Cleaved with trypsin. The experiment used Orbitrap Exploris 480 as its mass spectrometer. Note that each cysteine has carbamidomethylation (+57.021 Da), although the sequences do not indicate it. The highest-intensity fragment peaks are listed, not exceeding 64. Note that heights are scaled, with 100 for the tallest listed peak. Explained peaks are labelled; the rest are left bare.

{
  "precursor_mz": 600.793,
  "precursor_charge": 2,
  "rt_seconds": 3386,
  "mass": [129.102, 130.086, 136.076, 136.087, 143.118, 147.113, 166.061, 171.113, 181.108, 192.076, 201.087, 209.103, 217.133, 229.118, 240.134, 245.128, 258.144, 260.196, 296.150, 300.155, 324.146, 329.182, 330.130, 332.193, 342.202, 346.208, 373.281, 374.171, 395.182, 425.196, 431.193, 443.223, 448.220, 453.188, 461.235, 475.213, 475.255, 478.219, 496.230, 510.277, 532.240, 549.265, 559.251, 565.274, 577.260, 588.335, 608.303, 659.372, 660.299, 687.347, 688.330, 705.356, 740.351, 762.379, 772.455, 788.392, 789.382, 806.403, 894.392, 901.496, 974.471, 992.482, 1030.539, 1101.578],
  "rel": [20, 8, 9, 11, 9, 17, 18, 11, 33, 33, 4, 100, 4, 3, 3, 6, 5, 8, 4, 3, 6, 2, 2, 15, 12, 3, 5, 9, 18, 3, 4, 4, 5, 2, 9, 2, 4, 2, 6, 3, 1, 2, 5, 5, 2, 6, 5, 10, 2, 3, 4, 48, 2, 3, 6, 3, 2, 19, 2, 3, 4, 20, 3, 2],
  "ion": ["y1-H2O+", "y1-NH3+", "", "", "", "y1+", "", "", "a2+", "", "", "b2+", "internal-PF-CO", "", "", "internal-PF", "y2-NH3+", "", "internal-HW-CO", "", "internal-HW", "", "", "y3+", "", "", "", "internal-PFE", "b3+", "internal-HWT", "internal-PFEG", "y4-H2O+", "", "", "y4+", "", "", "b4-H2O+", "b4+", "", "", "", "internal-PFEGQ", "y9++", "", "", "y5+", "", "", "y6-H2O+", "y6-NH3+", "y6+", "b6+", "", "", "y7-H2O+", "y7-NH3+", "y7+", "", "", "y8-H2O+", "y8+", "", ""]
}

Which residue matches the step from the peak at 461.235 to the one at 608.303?
Difference 147.068, in line with phenylalanine (F) (residue mass 147.068).

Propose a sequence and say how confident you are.
* AHWTPFEGQK, almost certain

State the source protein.
Multifunctional protein CAD (CAD, P27708, Homo sapiens), residues 1769 to 1778.